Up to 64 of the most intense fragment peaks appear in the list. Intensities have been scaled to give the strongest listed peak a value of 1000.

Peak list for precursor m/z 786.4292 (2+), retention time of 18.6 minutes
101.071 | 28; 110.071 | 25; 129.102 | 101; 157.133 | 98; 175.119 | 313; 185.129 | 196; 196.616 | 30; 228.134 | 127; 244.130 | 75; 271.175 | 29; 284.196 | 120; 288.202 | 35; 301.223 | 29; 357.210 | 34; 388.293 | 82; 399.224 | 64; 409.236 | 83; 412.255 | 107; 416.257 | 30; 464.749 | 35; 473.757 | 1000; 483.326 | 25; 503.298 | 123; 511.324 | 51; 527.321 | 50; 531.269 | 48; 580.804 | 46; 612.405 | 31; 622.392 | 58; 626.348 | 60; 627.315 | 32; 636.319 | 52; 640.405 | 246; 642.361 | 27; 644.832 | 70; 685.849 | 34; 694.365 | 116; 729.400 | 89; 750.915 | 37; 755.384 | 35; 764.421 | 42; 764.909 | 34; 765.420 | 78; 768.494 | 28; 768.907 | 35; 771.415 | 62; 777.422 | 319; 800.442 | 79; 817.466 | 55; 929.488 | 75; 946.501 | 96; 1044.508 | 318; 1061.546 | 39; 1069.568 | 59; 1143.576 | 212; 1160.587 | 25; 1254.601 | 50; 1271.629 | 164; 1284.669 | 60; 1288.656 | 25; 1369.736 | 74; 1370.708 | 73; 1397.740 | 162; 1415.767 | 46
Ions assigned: y8++ (473.757), parent-H2O++ (777.422), y9-NH3 (1044.508), y1 (175.119), y10-NH3 (1143.576), b2 (185.129), y11-NH3 (1271.629), b13 (1397.740), VQ internal (228.134), y4 (503.298), b3 (284.196), y12++ (694.365), b4 (412.255), a2 (157.133), y8 (946.501), y6-NH3 (729.400), y7++ (409.236), y7-NH3 (800.442), y8-NH3 (929.488), y12-H2O (1369.736), y12-NH3 (1370.708), y11++ (644.832), b6 (626.348), b12 (1284.669), b10 (1069.568), y7 (817.466), y11-NH3++ (636.319), b5 (511.324), y9++ (531.269), y10++ (580.804), y9 (1061.546), y13++ (750.915), b7 (755.384), y8-H2O++ (464.749), y2 (288.202), y12-NH3++ (685.849), y3 (416.257), y2-NH3 (271.175), imm. Q (101.071), y5-NH3 (642.361), y11 (1288.656), y10 (1160.587), a5 (483.326)
Rank 1: ALVQVDEASRSQLR, probability 0.99
Chemical formula: C65H114N22O23
Calculated mass: 1570.8427 Da
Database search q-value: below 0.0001
Taxon: Akkermansia muciniphila
Measured neutral mass: 1570.844 Da
Order not fixed by the main ion series: A8-R10

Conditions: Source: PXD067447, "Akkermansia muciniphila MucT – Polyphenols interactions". The sample was obtained from Akkermansia muciniphila ATCC BAA-835. Sample conditions: strain: MucT (ATCC BAA-835); material: cells; medium: basal medium; treatment: vehicle control; time: 21 h. The proteins underwent trypsin digestion. The measurements used Orbitrap Exploris 480 as the mass spectrometer and HCD for fragmentation.